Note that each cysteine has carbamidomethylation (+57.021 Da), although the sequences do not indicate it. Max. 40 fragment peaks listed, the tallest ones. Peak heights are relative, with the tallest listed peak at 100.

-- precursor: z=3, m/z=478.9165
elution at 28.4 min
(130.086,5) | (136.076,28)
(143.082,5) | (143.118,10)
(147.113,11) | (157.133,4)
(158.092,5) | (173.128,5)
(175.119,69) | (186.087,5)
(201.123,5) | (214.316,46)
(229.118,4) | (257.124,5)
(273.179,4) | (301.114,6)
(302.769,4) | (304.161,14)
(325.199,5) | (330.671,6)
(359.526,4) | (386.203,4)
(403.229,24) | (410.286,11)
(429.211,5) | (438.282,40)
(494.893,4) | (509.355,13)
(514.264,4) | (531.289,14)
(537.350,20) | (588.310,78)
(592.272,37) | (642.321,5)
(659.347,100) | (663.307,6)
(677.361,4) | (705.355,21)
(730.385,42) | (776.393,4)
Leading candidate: YKGDQLAAGQVER [99%]
Chemical formula: C61H99N19O21
Calculated monoisotopic mass: 1433.7263 Da
Matched intensity: 71%
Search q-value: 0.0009
Order taken from the database: Y1-Q5
Annotation:
ion	m/z
imm(Y)	136.08
internal AA	143.08
y1-NH3	158.09
y1	175.12
internal GQ	186.09
internal VE-CO	201.12
internal VE	229.12
internal AGQ	257.12
internal GDQ	301.11
y2	304.16
y3-NH3	386.20
y3	403.23
internal KGDQ	429.21
y4-NH3	514.26
y4	531.29
y5	588.31
b5	592.27
y6-NH3	642.32
y6	659.35
a6	677.36
b6	705.36
y7	730.39
b7	776.39

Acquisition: Protein digestion was performed with trypsin. Data acquired on Q Exactive.